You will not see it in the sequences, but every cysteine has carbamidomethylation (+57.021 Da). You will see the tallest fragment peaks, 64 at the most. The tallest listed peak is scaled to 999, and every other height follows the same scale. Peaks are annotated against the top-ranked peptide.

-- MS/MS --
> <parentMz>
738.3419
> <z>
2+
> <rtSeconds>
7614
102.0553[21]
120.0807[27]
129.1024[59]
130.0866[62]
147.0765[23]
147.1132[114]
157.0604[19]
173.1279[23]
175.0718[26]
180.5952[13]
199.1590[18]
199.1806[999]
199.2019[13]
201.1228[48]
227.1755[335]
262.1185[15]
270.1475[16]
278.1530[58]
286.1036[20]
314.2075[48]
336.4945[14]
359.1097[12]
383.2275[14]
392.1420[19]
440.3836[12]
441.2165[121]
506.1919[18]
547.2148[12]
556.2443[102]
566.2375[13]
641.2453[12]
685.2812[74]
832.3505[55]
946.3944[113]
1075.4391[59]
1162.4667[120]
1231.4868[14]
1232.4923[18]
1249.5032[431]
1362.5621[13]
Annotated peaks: E immonium (102.06) | F immonium (120.08) | y1-H2O (129.10) | y1-NH3 (130.09) | SS-CO internal (147.08) | y1 (147.11) | SS-H2O internal (157.06) | LS-CO internal (173.13) | SS internal (175.07) | a2 (199.18) | LS internal (201.12) | b2 (227.18) | NF internal (262.12) | y2 (278.15) | b3 (314.21) | b4-H2O (383.23) | FED internal (392.14) | y3 (441.22) | y4 (556.24) | y5 (685.28) | y6 (832.35) | y7 (946.39) | y8 (1075.44) | y9 (1162.47) | y10-H2O (1231.49) | y10-NH3 (1232.49) | y10 (1249.50)
Candidate peptides:
1. LLSSENFEDYMK - 99%
Intensity explained: 94%
Cleavages seen: 10 of 11
From protein: Fatty acid binding protein 4 (LOC100223994, H0ZN48)
Taxon: Taeniopygia guttata
Neutral mass: 1474.669 Da
Residues whose order the peaks leave open: none

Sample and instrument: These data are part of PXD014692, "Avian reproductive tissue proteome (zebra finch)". Origin (species): Taeniopygia guttata. Sample conditions: run type: fraction series; extract: RIPA buffer protein extract, SDS-PAGE in-gel tryptic digest. Enzymatic digestion was performed using trypsin. The mass spectrometer used was Q Exactive, with HCD as the fragmentation method.